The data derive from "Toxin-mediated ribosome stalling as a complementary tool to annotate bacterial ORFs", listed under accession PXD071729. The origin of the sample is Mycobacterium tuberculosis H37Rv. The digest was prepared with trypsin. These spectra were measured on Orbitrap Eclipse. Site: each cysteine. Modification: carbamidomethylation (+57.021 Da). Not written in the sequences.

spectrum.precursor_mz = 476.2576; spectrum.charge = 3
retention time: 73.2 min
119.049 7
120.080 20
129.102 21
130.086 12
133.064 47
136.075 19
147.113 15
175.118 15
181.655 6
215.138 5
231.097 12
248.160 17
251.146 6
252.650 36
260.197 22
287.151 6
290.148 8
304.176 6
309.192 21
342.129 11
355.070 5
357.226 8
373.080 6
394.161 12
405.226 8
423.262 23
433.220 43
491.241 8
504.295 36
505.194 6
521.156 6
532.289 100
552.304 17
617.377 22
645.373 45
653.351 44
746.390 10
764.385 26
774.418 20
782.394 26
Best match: FREVLETEYLK, 99%
Monoisotopic mass: 1425.7504 Da | Precursor mass error: +0.4 ppm | Bond coverage: 9 of 10 | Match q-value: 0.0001 | Observed mass: 1425.751 Da | Residues the ladder does not order: F1-R2
What each peak is:
ion	m/z
b4	532.289
b5	645.373
y5	653.351
b3	433.220
a4	504.295
y6-H2O	764.385
y6	782.394
y3	423.262
y2	260.197
a5	617.377
y1-H2O	129.102
F immonium	120.080
b6	774.418
Y immonium	136.075
y4	552.304
y1	147.113
internal-ET	231.097
internal-TEY	394.161
y1-NH3	130.086
a3	405.226
b2-NH3	287.151
b2	304.176